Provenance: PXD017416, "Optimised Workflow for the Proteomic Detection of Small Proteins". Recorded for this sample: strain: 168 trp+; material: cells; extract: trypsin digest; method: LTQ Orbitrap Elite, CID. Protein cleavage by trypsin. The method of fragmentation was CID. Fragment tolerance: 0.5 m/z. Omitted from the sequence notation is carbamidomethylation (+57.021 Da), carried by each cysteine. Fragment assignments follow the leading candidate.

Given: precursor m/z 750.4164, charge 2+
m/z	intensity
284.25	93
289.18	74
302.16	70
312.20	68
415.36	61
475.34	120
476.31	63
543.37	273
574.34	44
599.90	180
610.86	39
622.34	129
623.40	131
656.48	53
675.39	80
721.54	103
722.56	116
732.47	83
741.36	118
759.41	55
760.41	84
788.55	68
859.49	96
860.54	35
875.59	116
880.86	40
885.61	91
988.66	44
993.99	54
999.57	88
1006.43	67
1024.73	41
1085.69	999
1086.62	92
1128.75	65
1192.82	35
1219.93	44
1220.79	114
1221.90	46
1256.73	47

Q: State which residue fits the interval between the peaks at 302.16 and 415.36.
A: A difference of 113.20 is observed; it matches leucine or isoleucine (L/I), residue mass 113.08.

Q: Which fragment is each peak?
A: 284.25 -> b3-H2O, 302.16 -> b3, 312.20 -> y2, 415.36 -> b4, 543.37 -> y9++, 574.34 -> y4, 599.90 -> y10++, 656.48 -> y11++, 675.39 -> y5, 741.36 -> precursor-H2O++, 788.55 -> y6, 875.59 -> y7, 988.66 -> y8, 1085.69 -> y9, 1086.62 -> y9 iso1

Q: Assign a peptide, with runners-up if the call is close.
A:
#1 STILPLSLTFDHR 99%

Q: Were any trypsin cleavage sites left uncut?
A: Zero.

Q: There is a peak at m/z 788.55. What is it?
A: For m/z 788.55, the assignment is y6: the last 6 residues (LTFDHR), charge 1+.

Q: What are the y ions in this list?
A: y2, y4, y5, y6, y7, y8, y9, y10 and y11.